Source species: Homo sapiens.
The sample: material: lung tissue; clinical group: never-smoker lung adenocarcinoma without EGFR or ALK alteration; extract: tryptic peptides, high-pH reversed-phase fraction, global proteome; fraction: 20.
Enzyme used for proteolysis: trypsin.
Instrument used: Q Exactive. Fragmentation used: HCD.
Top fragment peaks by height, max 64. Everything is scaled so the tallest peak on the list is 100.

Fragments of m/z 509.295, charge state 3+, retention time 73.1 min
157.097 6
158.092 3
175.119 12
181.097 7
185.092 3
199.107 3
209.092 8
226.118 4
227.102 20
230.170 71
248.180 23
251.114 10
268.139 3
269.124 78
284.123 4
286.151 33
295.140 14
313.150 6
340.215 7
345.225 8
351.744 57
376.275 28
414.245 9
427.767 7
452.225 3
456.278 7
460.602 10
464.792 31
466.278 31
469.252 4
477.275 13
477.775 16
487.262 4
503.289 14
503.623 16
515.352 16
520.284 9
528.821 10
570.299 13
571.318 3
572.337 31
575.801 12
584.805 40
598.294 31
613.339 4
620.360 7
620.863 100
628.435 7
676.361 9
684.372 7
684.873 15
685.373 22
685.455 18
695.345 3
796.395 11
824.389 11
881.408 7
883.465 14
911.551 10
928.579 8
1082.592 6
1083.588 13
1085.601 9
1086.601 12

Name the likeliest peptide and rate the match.
ERPSQPEGLRK[+229.1629]
Match confidence: near certain

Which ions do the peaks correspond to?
[(157.097, "int(PS-CO)"), (185.092, "int(PS)"), (199.107, "int(PE-CO)"), (209.092, "int(PE-H2O)"), (226.118, "int(QP)"), (227.102, "int(PE)"), (230.170, "tag ion"), (268.139, "b2-H2O"), (269.124, "b2-NH3"), (284.123, "int(PEG)"), (286.151, "b2"), (295.140, "int(PSQ-H2O)"), (313.150, "int(PSQ)"), (351.744, "y4 2+"), (376.275, "y1"), (414.245, "y9 3+"), (452.225, "b4-H2O"), (456.278, "y6-NH3 2+"), (464.792, "y6 2+"), (466.278, "y10 3+"), (469.252, "int(RPSQ)"), (503.289, "p-H2O 3+"), (503.623, "p-H2O 3+ 13C"), (515.352, "y2-NH3"), (528.821, "y7 2+"), (570.299, "a5"), (572.337, "y8 2+"), (575.801, "b10 2+"), (598.294, "b5"), (620.863, "y9 2+"), (628.435, "y3-NH3"), (685.455, "y4-NH3"), (695.345, "b6"), (796.395, "a7"), (824.389, "b7"), (881.408, "b8"), (911.551, "y6-NH3"), (928.579, "y6")]